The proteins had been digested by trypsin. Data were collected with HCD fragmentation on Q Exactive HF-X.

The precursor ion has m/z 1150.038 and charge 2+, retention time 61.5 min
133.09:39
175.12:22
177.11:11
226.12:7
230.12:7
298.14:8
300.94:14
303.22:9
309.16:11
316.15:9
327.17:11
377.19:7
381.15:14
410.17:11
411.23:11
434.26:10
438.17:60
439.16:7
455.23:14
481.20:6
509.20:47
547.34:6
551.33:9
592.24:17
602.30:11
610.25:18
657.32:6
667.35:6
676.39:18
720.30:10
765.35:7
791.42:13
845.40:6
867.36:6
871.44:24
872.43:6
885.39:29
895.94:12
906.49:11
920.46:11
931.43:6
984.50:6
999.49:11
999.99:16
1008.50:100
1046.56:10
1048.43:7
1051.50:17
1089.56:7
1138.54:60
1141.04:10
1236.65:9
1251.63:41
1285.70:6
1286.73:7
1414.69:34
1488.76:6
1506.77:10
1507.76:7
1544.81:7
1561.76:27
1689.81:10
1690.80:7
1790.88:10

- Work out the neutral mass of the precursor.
  The neutral mass is 2298.061 Da, from (m/z − 1.00728) × 2.

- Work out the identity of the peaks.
  175.12,y1
226.12,int. PGA
230.12,int. TQ
303.22,y2
327.17,int. PGAT
377.19,int. TQF
381.15,b4
410.17,a5
434.26,y3
438.17,b5
455.23,int. PGATQ
509.20,b6
592.24,b7-H2O
602.30,int. PGATQF
610.25,b7
676.39,y5
720.30,b8-H2O
791.42,y6
845.40,y13^2
867.36,b9-H2O
885.39,b9
895.94,y14^2
920.46,y7
999.49,y17-H2O^2
999.99,y17-NH3^2
1008.50,y17^2
1051.50,y8
1138.54,y9
1141.04,precursor-H2O^2
1251.63,y10
1414.69,y11
1561.76,y12
1689.81,y13
1790.88,y14

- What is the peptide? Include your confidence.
  (pyro)-QGDPGATQFYLSMEDELMKR (prob. 99%)

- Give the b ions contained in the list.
  b4, b5, b6, b7 and b9.

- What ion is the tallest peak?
  Identity of m/z 1008.50: y17^2 - the last 17 residues (PGATQFYLSMEDELMKR), charge 2+.

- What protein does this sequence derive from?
  Protein translocase subunit SecA (secA, A0A2X0R1Y7, Brochothrix thermosphacta), residues 528 to 547.

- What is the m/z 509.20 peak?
  m/z 509.20 corresponds to b6, i.e. the first 6 residues (QGDPGA), charge 1+.